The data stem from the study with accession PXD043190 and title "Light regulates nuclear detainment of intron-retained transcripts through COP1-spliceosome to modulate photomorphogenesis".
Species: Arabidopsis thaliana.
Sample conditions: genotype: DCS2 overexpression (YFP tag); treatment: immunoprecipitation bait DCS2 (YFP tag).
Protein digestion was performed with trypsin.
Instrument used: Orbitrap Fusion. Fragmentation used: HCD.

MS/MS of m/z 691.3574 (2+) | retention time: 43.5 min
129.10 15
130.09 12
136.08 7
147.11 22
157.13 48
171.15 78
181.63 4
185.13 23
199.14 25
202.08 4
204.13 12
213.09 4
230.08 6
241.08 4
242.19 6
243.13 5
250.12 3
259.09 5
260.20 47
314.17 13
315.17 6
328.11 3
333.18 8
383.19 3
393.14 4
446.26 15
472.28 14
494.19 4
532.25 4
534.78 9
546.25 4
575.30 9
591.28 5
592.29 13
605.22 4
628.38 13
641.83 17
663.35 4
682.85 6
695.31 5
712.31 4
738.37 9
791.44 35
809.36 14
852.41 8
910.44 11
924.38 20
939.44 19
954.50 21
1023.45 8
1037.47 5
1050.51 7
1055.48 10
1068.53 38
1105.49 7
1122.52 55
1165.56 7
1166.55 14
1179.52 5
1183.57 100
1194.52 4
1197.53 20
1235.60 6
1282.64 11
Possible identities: {"VVDNYYRPDLK": "99%"}
Mods: none | Formula: C63H96N16O19 | Calculated monoisotopic mass: 1380.7038 Da | Precursor error: -2.5 ppm | Bond coverage: 9 of 10 | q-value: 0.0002 | Cleavage: one end was not made by the enzyme | Order not shown by the fragments: P8-D9
Fragment ions:
- y(1)-H2O, 129.10
- y(1)-NH3, 130.09
- imm(Y), 136.08
- y(1), 147.11
- a(2), 171.15
- b(2), 199.14
- int DN-CO, 202.08
- int PD, 213.09
- int DN, 230.08
- y(2)-H2O, 242.19
- y(2), 260.20
- b(3), 314.17
- int DNY, 393.14
- y(4), 472.28
- int YRPD, 532.25
- y(8) 2+, 534.78
- b(5), 591.28
- y(9) 2+, 592.29
- y(5), 628.38
- y(10) 2+, 641.83
- p-NH3 2+, 682.85
- y(6), 791.44
- b(7), 910.44
- y(7), 954.50
- b(9)-NH3, 1105.49
- b(9), 1122.52
- y(9)-H2O, 1165.56
- y(9)-NH3, 1166.55
- y(9), 1183.57
- b(10), 1235.60
- y(10), 1282.64